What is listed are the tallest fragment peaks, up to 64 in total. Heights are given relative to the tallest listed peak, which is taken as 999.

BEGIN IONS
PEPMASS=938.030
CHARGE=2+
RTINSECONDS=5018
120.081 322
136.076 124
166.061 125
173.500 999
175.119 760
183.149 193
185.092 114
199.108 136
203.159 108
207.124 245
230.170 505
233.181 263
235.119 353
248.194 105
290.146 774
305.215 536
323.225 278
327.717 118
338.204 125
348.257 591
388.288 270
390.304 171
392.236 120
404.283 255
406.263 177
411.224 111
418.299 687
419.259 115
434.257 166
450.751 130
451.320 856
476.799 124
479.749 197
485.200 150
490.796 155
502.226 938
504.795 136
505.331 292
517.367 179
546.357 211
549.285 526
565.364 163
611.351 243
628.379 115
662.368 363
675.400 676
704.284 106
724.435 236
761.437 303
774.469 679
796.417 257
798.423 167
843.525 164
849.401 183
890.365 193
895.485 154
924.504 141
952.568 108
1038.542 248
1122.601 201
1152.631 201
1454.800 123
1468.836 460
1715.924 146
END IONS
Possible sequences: {"(tmtpro)-EDLVYNIIC(cam)K(tmtpro)": "confident"}
Mods: a TMTpro tag on the N-terminus, carbamidomethylation on C9 and a TMTpro tag on K10; Molecular formula: C72[13C]14H141N15[15N]4O24S; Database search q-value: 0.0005; Measured neutral mass: 1874.045 Da
Matched peaks: 451.320 y1 | 611.351 y2 | 724.435 y3 | 434.257 b1 | 549.285 b2 | 662.368 b3 | 761.437 b4 | 924.504 b5 | 1038.542 b6 | 406.263 a1 | 136.076 imm. Y | 305.215 tag ion

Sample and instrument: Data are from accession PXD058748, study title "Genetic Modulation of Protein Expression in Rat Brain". The biological source of the sample is Rattus norvegicus. Experimental condition: material: whole brain. Enzymatic digestion was performed using trypsin. Which instrument and fragmentation? Orbitrap Fusion and HCD.